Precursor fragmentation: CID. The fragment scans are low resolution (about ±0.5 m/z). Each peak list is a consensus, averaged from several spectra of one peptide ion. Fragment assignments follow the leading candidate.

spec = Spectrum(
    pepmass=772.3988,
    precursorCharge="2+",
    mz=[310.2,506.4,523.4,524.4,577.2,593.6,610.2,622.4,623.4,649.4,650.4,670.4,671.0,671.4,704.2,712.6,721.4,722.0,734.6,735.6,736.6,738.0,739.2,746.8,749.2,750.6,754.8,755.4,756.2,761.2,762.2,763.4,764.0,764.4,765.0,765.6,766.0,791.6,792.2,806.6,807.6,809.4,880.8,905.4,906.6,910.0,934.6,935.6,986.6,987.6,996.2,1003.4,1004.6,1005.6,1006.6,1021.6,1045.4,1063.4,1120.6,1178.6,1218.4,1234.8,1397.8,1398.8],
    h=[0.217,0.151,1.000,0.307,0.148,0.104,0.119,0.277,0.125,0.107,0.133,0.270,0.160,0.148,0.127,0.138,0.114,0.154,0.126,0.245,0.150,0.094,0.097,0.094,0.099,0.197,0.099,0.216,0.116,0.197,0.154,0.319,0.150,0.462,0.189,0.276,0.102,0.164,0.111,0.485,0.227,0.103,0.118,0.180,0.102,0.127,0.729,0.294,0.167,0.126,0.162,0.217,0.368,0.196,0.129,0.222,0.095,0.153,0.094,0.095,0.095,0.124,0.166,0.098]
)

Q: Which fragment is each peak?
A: 310.2 = y2, 523.4 = y4, 622.4 = y5, 735.6 = y6, 806.6 = y7, 934.6 = y9, 670.4 = y12++, 809.4 = b8, 1021.6 = b10, 1234.8 = b12, 1397.8 = b13, 506.4 = y4-NH3, 649.4 = b6-H2O, 650.4 = b6-NH3, 721.4 = b7-NH3, 1004.6 = b10-NH3, 763.4 = p-H2O++, 524.4 = y4 M+1, 623.4 = y5 M+1, 736.6 = y6 M+1, 807.6 = y7 M+1, 935.6 = y9 M+1, 1005.6 = b10-NH3 M+1, 1398.8 = b13 M+1

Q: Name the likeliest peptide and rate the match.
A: GFYNQGAALVNVYK
Confidence: almost certain

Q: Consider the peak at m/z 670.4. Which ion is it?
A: m/z 670.4: y12++, the last 12 residues (YNQGAALVNVYK), charge 2+.

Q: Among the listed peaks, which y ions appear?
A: y2, y4, y5, y6, y7, y9 and y12.